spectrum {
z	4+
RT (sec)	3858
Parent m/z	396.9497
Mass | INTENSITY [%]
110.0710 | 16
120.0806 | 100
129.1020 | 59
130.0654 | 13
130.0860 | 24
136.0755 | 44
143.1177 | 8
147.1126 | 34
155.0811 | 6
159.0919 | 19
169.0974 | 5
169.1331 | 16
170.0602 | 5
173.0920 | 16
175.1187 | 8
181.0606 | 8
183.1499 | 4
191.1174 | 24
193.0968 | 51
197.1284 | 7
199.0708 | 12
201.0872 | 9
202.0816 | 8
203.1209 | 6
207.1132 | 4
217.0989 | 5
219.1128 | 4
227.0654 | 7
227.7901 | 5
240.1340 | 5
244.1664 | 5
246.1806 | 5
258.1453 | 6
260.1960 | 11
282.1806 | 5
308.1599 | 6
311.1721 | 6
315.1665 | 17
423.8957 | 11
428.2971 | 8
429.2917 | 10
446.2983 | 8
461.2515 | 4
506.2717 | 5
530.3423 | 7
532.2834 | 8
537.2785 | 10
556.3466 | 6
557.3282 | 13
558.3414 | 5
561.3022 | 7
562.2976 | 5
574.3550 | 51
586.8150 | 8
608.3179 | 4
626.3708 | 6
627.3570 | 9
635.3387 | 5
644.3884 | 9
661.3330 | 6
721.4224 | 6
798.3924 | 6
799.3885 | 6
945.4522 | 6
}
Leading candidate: AEDPVKFHEAWQK (very high, 99%)
PTMs: none
Chemical formula: C73H105N19O21
Explained intensity: 42%
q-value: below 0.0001
From protein: CTP synthase 2 (Ctps2, P70303)
Organism: Mus musculus
Matched peaks:
imm(H): 110.0710
imm(F): 120.0806
y1-H2O: 129.1020
y1-NH3: 130.0860
y1: 147.1126
imm(W): 159.0919
a2: 173.0920
b2: 201.0872
y2-NH3: 258.1453
y10+++: 423.8957
y3: 461.2515
y4: 532.2834
y8++: 537.2785
y9++: 586.8150
y10++: 635.3387
y5: 661.3330
y6: 798.3924
y7: 945.4522

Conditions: Taxon: Mus musculus. Cleavage enzyme: trypsin. Acquisition details: instrument Orbitrap Exploris 480, fragmentation HCD.